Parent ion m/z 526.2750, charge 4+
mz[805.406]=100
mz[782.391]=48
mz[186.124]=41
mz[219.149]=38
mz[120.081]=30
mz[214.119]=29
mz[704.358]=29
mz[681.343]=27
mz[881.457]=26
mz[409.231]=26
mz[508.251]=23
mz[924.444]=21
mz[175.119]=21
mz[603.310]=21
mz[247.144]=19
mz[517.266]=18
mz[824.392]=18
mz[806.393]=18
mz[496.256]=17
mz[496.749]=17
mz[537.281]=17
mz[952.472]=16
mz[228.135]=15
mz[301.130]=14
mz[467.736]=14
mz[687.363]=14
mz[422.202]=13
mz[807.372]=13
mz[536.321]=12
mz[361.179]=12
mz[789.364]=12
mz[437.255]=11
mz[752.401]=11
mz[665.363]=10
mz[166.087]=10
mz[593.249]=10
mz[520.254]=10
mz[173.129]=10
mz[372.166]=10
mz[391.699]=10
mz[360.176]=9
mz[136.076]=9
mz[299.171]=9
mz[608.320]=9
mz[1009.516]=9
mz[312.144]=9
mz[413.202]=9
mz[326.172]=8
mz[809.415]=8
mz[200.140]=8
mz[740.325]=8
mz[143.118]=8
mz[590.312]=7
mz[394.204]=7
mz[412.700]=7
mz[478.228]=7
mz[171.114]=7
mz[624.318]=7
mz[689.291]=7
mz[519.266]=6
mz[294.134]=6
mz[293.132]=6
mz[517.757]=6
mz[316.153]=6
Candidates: {"QHSIAATDVAVQVTGSQPHR": "98%"}
Formula: C88H144N30O30
Share of listed intensity explained: 31%
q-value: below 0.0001
Order taken from the database: Q1-A5, T7-D8, A10-V11, S16-Q17, P18-H19
Peaks accounted for: 175.12 is y1; 299.17 is internal-AVQ; 316.15 is internal-TDV; 391.70 is y7^2; 409.23 is y3; 412.70 is b8^2; 496.26 is y9-18^2; 496.75 is y9-17^2; 519.27 is b5-18; 520.25 is b5-17; 537.28 is b5; 590.31 is y11^2; 608.32 is b6; 624.32 is y5; 681.34 is y6; 782.39 is y7; 807.37 is b8-17; 824.39 is b8; 881.46 is y8; 1009.52 is y9
Further peaks fit a co-eluting peptide: VFTTGEIER, charge 2, m/z 526.28; its peaks: 247.14 is b2; 603.31 is y5; 704.36 is y6; 805.41 is y7; 952.47 is y8

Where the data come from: This one is from Moorella thermoacetica ATCC 39073. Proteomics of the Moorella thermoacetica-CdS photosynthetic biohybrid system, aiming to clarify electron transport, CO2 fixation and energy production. Recorded for this sample: strain: ATCC 39073. The proteins underwent trypsin digestion. The spectra come from Orbitrap Fusion Lumos, and fragmentation was by HCD.